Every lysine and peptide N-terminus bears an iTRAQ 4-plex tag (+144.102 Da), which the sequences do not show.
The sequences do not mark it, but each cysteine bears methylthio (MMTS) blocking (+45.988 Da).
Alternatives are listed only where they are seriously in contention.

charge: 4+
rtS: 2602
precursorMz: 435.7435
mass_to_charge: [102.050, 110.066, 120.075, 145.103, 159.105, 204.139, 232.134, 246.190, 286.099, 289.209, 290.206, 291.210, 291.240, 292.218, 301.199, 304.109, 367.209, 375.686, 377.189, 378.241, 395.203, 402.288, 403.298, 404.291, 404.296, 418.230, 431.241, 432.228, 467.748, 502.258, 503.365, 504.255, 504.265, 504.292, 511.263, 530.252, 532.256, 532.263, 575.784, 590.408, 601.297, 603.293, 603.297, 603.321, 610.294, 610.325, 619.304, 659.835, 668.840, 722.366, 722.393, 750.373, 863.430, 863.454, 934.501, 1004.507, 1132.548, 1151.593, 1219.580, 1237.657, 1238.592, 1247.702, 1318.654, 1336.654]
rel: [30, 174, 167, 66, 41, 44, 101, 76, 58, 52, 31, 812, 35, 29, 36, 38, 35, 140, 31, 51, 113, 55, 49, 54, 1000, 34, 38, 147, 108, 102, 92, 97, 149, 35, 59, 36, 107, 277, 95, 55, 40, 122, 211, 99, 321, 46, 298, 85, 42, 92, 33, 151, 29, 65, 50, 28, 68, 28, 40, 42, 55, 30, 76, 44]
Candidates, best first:
1. SYHAFLASESVIK - 99%
Modifications: only the fixed ones
Mass error: -2.8 ppm
Share of listed intensity explained: 69%
Backbone bonds with an ion: 11 of 12
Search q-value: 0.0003
Taxon: Arabidopsis thaliana
Order taken from the database: S1-Y2
Peak identities: y2 at 404.296, y1 at 291.210, b10-H2O^2 at 610.294, b10^2 at 619.304, b3 at 532.263, b4 at 603.297, b5 at 750.373, a3 at 504.265, b6^2 at 432.228, b5^2 at 375.686, b2 at 395.203, b7^2 at 467.748, b8-H2O^2 at 502.258, b9^2 at 575.784, y3 at 503.365, b11-H2O^2 at 659.835, b11-H2O at 1318.654, b9-H2O at 1132.548, b6 at 863.454, b8^2 at 511.263, y4 at 590.408, b7 at 934.501, b11 at 1336.654, b11^2 at 668.840, b10-H2O at 1219.580, prec-H2O^4 at 431.241, a2 at 367.209, b2-H2O at 377.189

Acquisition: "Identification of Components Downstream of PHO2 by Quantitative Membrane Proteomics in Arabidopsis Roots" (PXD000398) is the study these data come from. The analysed material came from Arabidopsis thaliana. Experimental condition: material: root; fraction: SCX fraction 48. The proteins had been digested by trypsin. The instrument used was TripleTOF 5600.